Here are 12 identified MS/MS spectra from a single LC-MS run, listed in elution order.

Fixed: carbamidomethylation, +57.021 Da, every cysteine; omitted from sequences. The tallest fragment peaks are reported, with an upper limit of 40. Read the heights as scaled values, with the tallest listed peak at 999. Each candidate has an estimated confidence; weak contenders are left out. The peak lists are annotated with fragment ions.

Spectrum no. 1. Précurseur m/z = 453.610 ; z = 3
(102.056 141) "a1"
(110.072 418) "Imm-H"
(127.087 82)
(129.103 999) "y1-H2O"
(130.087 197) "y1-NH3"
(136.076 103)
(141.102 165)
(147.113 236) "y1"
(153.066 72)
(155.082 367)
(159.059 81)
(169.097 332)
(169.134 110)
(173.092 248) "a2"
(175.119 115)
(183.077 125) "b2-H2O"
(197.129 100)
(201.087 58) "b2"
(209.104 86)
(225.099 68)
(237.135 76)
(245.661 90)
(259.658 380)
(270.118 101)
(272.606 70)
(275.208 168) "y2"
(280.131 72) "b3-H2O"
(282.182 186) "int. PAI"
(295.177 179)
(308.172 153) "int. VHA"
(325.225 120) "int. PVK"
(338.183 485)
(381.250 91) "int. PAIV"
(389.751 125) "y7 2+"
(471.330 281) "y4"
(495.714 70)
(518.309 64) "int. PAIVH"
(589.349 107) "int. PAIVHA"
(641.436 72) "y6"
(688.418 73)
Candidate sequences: {"EAPAIVHAVPVKK": "99%"}
PTMs: none
Calculated mass: 1357.8082 Da
Cleavages seen: 6 of 12
Order not fixed by the main ion series: E1-A2, P3-V6, A8-V9, P10-V11

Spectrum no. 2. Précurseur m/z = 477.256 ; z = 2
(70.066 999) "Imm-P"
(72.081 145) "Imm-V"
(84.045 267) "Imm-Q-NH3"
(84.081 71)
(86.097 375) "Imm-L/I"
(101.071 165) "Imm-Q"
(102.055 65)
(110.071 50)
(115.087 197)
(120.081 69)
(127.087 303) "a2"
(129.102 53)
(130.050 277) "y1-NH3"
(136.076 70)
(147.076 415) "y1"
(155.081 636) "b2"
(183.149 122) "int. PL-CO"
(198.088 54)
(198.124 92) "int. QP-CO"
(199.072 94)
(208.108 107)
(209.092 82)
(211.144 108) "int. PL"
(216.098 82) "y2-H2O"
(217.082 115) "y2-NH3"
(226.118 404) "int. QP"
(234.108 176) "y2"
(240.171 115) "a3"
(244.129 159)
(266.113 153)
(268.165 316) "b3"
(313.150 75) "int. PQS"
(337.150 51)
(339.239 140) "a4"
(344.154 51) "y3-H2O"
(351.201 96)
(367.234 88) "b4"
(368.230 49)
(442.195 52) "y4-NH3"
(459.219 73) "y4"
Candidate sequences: {"GPLVQPQSQ": "99%"}
PTMs: none
Calculated mass: 952.4978 Da
Cleavages seen: 6 of 8
Order not fixed by the main ion series: G1-P2, P6-Q7

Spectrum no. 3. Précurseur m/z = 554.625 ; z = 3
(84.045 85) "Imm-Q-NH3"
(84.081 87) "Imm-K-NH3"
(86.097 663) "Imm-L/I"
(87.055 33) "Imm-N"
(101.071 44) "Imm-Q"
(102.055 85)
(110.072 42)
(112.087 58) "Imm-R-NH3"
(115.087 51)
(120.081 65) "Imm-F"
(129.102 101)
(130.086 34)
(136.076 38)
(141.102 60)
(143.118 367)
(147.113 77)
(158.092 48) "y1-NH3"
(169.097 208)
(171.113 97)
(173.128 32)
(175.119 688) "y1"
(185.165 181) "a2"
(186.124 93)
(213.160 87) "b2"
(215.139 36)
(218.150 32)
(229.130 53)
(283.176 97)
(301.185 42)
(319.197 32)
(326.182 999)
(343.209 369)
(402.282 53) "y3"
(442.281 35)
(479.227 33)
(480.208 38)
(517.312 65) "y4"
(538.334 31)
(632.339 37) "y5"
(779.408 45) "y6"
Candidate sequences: {"IVNSQGNAVFDDKVR": "90%"}
PTMs: none
Calculated mass: 1660.8533 Da
Cleavages seen: 6 of 14
Order not fixed by the main ion series: I1-V2, N3-V9, K13-V14

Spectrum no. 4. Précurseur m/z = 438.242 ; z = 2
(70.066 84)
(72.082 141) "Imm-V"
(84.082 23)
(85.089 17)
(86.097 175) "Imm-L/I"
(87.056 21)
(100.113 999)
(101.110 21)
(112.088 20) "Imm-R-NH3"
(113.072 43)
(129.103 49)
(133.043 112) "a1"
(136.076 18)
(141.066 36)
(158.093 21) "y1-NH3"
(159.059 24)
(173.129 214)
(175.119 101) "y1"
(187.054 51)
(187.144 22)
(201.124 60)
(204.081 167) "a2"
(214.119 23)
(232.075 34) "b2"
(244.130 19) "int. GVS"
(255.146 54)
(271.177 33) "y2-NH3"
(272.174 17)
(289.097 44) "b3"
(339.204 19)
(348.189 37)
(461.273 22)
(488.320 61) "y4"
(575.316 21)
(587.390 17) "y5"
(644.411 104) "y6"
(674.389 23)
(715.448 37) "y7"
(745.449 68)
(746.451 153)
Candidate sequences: {"CAGVSLIR": "99%"}
PTMs: only the fixed ones
Calculated mass: 874.4695 Da
Cleavages seen: 5 of 7
Order not fixed by the main ion series: S5-I7

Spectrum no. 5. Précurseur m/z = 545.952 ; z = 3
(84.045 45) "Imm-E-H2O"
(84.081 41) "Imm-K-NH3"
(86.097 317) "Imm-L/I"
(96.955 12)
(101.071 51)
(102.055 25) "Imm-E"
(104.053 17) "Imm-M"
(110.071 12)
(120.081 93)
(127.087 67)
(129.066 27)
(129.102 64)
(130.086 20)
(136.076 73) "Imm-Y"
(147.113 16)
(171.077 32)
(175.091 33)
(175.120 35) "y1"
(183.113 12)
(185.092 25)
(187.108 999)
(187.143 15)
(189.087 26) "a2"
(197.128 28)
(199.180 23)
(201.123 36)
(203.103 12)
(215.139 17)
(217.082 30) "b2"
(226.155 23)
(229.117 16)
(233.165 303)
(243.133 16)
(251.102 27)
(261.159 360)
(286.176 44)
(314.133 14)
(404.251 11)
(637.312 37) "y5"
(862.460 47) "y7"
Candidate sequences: {"TDLETTLPKPYMAR": "90%"}
PTMs: none
Calculated mass: 1634.8338 Da
Cleavages seen: 4 of 13
Order not fixed by the main ion series: T1-D2, L3-L7, P8-K9, P10-A13

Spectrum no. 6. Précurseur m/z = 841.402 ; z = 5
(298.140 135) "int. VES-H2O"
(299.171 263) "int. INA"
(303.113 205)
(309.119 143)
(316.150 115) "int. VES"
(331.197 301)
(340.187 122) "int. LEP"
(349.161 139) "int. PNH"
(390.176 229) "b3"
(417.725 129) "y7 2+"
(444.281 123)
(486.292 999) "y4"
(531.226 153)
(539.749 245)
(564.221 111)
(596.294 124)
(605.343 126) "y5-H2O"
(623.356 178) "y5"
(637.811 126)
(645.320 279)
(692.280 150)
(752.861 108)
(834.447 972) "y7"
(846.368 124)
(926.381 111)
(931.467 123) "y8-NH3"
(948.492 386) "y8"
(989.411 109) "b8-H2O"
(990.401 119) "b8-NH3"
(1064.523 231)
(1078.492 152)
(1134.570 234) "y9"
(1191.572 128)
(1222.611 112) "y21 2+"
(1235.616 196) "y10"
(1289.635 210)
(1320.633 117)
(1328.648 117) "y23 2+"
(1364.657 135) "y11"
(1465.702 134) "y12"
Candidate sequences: {"FNQCQLDTINALEPDHRVESEAGLTETWNPNHPELK": "90%"}
PTMs: only the fixed ones
Calculated mass: 4201.9763 Da
Cleavages seen: 11 of 35
Order not fixed by the main ion series: F1-Q3, C4-E13, P14-D15, H16-L24, P30-N31, P33-K36
Looks chimeric with: DMFPQGFETADLPSK/2 at m/z 841.89, with y3 331.20, y4 444.28, y10 1064.52, y12 1289.64

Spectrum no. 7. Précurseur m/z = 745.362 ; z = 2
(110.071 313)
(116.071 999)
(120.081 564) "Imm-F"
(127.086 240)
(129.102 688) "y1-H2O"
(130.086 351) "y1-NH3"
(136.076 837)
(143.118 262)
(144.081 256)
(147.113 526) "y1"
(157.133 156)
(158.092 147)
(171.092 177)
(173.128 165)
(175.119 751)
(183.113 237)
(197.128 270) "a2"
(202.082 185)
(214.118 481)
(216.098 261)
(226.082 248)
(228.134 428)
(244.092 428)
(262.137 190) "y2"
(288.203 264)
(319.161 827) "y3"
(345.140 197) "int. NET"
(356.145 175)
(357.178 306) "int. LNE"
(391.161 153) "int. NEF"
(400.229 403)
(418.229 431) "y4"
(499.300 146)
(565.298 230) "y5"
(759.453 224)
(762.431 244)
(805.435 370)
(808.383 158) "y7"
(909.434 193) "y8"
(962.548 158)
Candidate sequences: {"[Gln->pyro-Glu]-QLLNETNEFVGDK": "99%"}
PTMs: cyclisation to pyroglutamate on the N-terminus
Calculated mass: 1488.7096 Da
Cleavages seen: 7 of 12
Order not fixed by the main ion series: Q1-E5, N7-E8

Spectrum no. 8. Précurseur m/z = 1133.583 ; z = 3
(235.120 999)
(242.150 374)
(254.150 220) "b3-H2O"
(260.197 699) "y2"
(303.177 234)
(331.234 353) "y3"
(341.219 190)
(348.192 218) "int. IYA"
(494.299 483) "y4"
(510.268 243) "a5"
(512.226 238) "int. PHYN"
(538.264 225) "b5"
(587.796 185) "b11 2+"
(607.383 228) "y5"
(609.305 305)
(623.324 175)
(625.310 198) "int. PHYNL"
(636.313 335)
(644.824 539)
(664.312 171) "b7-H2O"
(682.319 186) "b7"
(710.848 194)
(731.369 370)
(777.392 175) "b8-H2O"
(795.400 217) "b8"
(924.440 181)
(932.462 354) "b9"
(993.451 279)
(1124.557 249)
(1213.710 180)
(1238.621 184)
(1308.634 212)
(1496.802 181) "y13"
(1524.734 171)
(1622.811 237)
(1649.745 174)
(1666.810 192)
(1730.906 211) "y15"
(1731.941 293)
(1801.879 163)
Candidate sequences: {"LSAEHGSLHKNTM[Oxidation]FVPHYNLNANSIIYALK": "90%"}
PTMs: oxidation on M13
Calculated mass: 3397.7241 Da
Cleavages seen: 11 of 29
Order not fixed by the main ion series: L1-H5, G6-S7, K10-N11, T12-V15, P16-H17, Y18-I25, L29-K30

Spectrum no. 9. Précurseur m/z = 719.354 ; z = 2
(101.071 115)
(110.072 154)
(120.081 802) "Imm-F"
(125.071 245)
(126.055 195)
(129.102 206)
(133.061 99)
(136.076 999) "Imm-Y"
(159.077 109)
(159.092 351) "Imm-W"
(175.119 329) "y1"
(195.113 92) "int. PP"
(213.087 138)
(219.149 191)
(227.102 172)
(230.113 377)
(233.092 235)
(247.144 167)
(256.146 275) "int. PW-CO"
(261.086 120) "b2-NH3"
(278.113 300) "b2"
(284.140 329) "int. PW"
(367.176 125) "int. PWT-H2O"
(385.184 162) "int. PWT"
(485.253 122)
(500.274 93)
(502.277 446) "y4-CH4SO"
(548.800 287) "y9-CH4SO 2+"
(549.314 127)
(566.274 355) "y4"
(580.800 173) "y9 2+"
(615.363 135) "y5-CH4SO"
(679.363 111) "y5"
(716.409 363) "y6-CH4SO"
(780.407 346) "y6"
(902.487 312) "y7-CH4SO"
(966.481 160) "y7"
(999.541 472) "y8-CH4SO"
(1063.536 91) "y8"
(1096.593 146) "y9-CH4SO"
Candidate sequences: {"YNPPWTIPM[Oxidation]FR": "99%"}
PTMs: oxidation on M9
Calculated mass: 1436.6911 Da
Cleavages seen: 7 of 10
Order not fixed by the main ion series: Y1-N2, P8-F10

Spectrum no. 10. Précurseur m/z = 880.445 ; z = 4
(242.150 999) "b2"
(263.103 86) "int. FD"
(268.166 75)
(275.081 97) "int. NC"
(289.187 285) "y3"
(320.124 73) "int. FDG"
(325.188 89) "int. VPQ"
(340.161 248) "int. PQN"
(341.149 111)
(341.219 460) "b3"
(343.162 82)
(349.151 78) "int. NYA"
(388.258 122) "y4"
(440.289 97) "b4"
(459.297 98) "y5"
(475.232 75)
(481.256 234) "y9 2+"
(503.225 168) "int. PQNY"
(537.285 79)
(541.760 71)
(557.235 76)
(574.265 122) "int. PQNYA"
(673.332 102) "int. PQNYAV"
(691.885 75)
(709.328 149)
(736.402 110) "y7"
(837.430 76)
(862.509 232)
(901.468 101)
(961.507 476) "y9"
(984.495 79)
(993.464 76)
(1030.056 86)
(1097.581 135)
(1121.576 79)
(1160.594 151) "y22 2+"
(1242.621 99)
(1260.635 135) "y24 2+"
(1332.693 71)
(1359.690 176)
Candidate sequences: {"LQVVNCNGNTVFDGELEAGRALTVPQNYAVAAK": "90%"}
PTMs: only the fixed ones
Calculated mass: 3517.7624 Da
Cleavages seen: 10 of 32
Order not fixed by the main ion series: L1-Q2, N5-N9, T10-V11, F12-V24, P25-Q26, N27-Y28, A31-K33

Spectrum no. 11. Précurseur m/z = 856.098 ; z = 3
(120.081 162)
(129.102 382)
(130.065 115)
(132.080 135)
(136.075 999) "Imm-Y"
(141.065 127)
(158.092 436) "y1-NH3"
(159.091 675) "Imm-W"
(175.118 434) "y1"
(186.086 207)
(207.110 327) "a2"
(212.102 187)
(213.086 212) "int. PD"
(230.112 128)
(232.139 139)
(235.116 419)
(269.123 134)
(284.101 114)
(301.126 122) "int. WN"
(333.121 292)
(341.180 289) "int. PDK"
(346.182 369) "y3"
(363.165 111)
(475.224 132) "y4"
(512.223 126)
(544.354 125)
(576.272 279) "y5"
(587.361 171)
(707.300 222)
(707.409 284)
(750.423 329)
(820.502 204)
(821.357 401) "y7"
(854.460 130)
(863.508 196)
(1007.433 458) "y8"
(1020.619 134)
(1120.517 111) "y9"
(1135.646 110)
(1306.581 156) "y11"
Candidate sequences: {"YAKTEPDKLTLGEIWNMTEGNR": "90%"}
PTMs: none
Calculated mass: 2565.2533 Da
Cleavages seen: 8 of 21
Order not fixed by the main ion series: Y1-L11, G12-E13, N16-M17, G20-N21

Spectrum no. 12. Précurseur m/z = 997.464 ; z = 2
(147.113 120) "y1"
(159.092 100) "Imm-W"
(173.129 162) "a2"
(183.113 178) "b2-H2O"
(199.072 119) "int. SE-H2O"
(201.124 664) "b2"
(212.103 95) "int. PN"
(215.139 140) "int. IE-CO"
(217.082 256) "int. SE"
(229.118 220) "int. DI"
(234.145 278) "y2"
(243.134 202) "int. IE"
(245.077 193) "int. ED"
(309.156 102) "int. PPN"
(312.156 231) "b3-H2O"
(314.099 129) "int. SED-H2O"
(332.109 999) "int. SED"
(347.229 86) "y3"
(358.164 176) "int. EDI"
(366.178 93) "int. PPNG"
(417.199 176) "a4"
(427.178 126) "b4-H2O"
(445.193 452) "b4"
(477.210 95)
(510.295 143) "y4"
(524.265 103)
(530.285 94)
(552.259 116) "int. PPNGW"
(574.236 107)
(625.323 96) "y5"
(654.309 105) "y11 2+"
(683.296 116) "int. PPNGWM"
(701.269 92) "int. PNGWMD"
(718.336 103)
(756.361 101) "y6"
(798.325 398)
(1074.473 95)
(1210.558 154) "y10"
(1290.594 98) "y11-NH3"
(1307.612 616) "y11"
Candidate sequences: {"ISEDIEPPNGWMDYLSK": "99%"}
PTMs: none
Calculated mass: 1992.9139 Da
Cleavages seen: 10 of 16
Order not fixed by the main ion series: I1-S2, E3-D4, I5-E6, P8-W11

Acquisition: The enzyme used for digestion was trypsin. How were the ions fragmented? By HCD.